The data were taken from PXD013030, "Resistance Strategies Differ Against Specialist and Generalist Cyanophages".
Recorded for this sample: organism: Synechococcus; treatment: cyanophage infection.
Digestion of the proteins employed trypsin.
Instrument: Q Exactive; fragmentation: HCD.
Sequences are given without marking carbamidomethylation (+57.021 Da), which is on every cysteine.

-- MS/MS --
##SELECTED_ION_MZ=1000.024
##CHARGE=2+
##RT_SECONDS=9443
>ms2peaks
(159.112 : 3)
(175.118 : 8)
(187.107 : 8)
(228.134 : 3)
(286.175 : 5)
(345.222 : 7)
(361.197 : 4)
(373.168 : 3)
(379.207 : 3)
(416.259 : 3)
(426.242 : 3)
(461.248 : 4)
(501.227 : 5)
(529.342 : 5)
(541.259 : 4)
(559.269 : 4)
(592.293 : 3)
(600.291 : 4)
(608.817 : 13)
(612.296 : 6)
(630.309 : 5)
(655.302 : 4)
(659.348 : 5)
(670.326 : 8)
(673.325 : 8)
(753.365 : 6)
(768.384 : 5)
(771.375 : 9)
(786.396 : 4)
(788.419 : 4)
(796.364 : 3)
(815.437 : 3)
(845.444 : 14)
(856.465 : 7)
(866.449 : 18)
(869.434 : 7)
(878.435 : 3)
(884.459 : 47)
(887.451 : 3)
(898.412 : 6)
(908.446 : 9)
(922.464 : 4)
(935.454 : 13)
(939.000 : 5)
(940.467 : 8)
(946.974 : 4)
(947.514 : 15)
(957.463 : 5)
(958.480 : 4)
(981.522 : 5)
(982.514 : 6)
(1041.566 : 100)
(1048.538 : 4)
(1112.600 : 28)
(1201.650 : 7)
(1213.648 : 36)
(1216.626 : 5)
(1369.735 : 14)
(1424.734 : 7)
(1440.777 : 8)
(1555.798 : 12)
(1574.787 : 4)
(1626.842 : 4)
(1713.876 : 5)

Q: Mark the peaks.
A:
175.118: y1+ +R
345.222: y3+ +GL
416.259: y4+ +A
529.342: y5+ +L
788.419: y8+ +GSD
845.444: y9+ +G
1041.566: y11+ +PV
1112.600: y12+ +A
1213.648: y13+ +T
1369.735: y14+ +K(+27.99)
1440.777: y15+ +A
1555.798: y16+ +D
1626.842: y17+ +A
1713.876: y18+ +S
187.107: b2+ +SV
286.175: b3+ +V
559.269: b6+ +SAD
630.309: b7+ +A
786.396: b8+ +K(+27.99)
887.451: b9+ +T
958.480: b10+ +A
541.259: b6-H2O+
612.296: b7-H2O+
768.384: b8-H2O+
869.434: b9-H2O+
940.467: b10-H2O+
159.112: a2+
228.134: AK(+27.99) internal
373.168: VSAD internal

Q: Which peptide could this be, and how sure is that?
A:
1) SVVSADAK(+27.99)TAPVGGSDLAGLR	90%

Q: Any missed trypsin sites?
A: The peptide contains none.

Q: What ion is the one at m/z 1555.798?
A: m/z 1555.798 is assigned as y16+, that is, the last 16 residues (DAKTAPVGGSDLAGLR), charge 1+.